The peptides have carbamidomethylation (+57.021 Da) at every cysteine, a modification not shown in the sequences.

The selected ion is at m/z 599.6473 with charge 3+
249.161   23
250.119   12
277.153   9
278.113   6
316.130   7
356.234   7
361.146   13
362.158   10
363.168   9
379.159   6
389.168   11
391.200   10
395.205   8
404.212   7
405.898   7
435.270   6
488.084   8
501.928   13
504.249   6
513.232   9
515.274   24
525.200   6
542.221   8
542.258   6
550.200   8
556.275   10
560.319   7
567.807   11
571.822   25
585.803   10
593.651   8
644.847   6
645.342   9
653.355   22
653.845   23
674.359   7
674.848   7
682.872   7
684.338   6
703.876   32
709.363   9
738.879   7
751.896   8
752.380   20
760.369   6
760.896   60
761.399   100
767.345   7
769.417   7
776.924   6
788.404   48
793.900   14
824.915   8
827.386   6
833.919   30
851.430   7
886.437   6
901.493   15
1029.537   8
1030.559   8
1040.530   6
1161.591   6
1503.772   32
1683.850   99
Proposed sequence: IYNTYLQLNNRQEK
Probability correct: 0.99
Bond coverage: 12 of 13; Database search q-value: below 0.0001; Measured neutral mass: 1795.920 Da
Interpreted peaks: 249.16 a2, 250.12 internal YN-CO, 277.15 b2, 278.11 internal YN, 391.20 b3, 404.21 y3, 515.27 y8^2+, 560.32 y4, 571.82 y9^2+, 593.65 prec-H2O^3+, 644.85 y10-NH3^2+, 653.36 y10^2+, 674.36 y5, 703.88 y11^2+, 751.90 y12-H2O^2+, 752.38 b12-H2O^2+, 760.90 y12^2+, 761.40 b12^2+, 788.40 y6, 833.92 y13-NH3^2+, 901.49 y7, 1029.54 y8, 1503.77 b12-H2O, 1683.85 y13

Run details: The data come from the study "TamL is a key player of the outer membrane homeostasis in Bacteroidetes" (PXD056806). The sample was obtained from Flavobacterium johnsoniae. Sample details: medium: CYE medium. The protease used was trypsin. The instrument in this experiment was timsTOF Pro.